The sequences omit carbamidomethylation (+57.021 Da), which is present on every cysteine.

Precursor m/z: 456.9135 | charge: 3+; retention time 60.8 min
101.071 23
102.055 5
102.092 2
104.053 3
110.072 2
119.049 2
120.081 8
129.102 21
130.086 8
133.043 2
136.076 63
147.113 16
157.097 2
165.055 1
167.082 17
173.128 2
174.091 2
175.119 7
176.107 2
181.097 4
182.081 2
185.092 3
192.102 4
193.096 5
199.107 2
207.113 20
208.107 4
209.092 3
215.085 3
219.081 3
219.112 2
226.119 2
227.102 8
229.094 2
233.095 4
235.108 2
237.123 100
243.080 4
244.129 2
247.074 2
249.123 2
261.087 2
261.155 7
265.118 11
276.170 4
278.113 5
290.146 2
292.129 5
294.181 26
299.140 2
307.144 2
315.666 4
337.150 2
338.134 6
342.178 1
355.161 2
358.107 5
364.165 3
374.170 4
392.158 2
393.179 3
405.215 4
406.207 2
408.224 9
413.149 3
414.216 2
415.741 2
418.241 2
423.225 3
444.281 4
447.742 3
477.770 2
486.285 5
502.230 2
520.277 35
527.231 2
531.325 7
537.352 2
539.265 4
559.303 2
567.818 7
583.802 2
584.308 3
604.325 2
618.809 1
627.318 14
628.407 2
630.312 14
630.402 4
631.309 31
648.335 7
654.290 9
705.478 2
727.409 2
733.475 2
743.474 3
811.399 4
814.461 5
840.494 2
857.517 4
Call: AYYNNLVLKDR [0.98]
Calculated mass: 1367.7197 Da; Mass error: -0.8 ppm; Explained intensity: 19%; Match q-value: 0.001; Source protein: Vitellogenin (NEMVEDRAFT_v1g205229, A7S177); Position in protein: 681-691; Taxon: Nematostella vectensis; Precursor neutral mass: 1367.719 Da; Peptide ends: one end was not made by the enzyme
Peak assignments:
imm Y: 136.076
a2: 207.113
y4: 531.325
y9²⁺: 567.818
y1: 175.119
y8²⁺: 486.285
y7: 857.517
y6: 743.474
y3: 418.241
b2: 235.108
y7-NH3: 840.494
y8-NH3²⁺: 477.770
y9-NH3²⁺: 559.303
y2: 290.146

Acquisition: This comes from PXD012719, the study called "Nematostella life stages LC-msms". The sample derives from Nematostella vectensis. Digestion of the proteins employed trypsin. Acquisition details: instrument Q Exactive, fragmentation HCD.